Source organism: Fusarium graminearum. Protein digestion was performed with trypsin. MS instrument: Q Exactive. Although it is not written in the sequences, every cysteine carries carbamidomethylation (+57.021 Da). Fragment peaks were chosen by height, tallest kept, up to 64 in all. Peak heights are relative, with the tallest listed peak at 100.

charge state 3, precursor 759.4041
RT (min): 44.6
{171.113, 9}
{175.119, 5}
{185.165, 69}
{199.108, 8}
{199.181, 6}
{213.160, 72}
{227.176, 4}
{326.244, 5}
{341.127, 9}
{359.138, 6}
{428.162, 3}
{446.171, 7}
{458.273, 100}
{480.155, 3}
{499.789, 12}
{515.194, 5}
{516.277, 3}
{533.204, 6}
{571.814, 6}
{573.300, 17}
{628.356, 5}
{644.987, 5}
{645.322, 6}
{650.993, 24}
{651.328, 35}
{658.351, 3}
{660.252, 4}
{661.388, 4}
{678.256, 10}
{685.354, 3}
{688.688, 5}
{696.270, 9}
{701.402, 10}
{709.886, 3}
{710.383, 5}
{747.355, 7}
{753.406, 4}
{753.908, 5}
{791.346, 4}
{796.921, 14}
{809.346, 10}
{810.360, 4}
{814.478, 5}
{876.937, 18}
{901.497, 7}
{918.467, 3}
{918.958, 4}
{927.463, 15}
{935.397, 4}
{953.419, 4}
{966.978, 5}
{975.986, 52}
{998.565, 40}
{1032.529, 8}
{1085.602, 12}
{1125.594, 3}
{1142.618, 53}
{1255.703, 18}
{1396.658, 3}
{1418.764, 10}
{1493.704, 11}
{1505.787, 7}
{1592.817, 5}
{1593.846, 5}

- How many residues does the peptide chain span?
  It has 21 residues.

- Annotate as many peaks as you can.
  175.119 -> y(1), 458.273 -> y(4), 573.300 -> y(5), 701.402 -> y(6), 814.478 -> y(7), 998.565 -> y(9), 499.789 -> y(9) 2+, 1085.602 -> y(10), 1142.618 -> y(11), 571.814 -> y(11) 2+, 1255.703 -> y(12), 628.356 -> y(12) 2+, 1418.764 -> y(13), 709.886 -> y(13) 2+, 1505.787 -> y(14), 753.406 -> y(14) 2+, 1592.817 -> y(15), 796.921 -> y(15) 2+, 876.937 -> y(16) 2+, 927.463 -> y(17) 2+, 975.986 -> y(18) 2+, 650.993 -> y(18) 3+, 1032.529 -> y(19) 2+, 688.688 -> y(19) 3+, 213.160 -> b(2), 326.244 -> b(3), 1125.594 -> y(11)-NH3, 966.978 -> y(18)-H2O 2+, 185.165 -> a(2), 171.113 -> int. IG, 199.108 -> int. PT, 199.181 -> int. II-CO, 227.176 -> int. II, 341.127 -> int. PTC-H2O, 359.138 -> int. PTC, 446.171 -> int. PTCS, 533.204 -> int. PTCSS, 696.270 -> int. PTCSSY, 651.328 -> y(18) 3+ M+1, 710.383 -> y(13) 2+ M+1, 753.908 -> y(14) 2+ M+1

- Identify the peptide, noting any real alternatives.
    VIIPTCSSYIGSPSLKDPVSR: 0.99